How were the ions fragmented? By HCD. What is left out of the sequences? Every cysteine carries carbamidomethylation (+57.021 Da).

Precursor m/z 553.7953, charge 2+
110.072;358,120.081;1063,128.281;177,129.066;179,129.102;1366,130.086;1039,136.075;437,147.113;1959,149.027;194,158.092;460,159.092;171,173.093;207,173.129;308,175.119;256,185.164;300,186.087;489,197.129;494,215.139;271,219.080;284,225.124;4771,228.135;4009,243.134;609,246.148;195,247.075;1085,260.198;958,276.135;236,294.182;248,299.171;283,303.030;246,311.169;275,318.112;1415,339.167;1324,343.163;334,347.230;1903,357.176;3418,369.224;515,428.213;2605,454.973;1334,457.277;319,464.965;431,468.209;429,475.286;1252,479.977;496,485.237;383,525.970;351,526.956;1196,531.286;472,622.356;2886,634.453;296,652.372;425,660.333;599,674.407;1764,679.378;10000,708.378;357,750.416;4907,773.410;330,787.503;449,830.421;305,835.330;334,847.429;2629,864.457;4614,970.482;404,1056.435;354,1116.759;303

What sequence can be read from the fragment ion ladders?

Charge 2+ and m/z 553.7953 put the neutral mass of the precursor at 1105.576 Da.

The y-ion series, read from the C-terminus, with a start of 19.018 (water plus a proton):
y1 147.113: +128.095 = K
y2 260.198: +113.085 = L/I
y3 347.230: +87.032 = S
y4 475.286: +128.056 = Q
y5 622.356: +147.070 = F
y6 679.378: +57.022 = G
y7 750.416: +71.038 = A
y8 864.457: +114.041 = N
From the final y ion to the whole peptide (MH+): 242.13 = perhaps E + L/I, or K + N (order unknown)

Take a proton (1.007) as the start and read the b series from the N-terminus:
b2 243.134: +242.127 = perhaps E + L/I, or K + N (order unknown)
b3 357.176: +114.042 = N
b4 428.213: +71.037 = A
b5 485.237: +57.024 = G

Result: {242.127}NAGFQSLK, incomplete where a mass is shown. Mass does not tell L from I, so L stands for either.

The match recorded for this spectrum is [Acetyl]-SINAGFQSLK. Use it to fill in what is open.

242.127 Da is [Acetyl]-SI, whose residues add up to 242.127.
Its calculated mass is 1105.577 Da, and the precursor gives 1105.576.

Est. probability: 0.99
Labelled peaks:
ion	m/z
imm(F)	120.081
internal AG	129.066
y(1)-H2O	129.102
y(1)-NH3	130.086
y(1)	147.113
internal NA-CO	158.092
internal NA	186.087
a(2)	215.139
b(2)-H2O	225.124
internal IN	228.135
b(2)	243.134
y(2)	260.198
internal FQ	276.135
internal INA	299.171
b(3)-H2O	339.167
y(3)	347.230
b(3)	357.176
b(4)	428.213
y(4)-H2O	457.277
b(5)-NH3	468.209
y(4)	475.286
b(5)	485.237
y(5)	622.356
y(6)	679.378
y(7)	750.416
y(8)-NH3	847.429
y(8)	864.457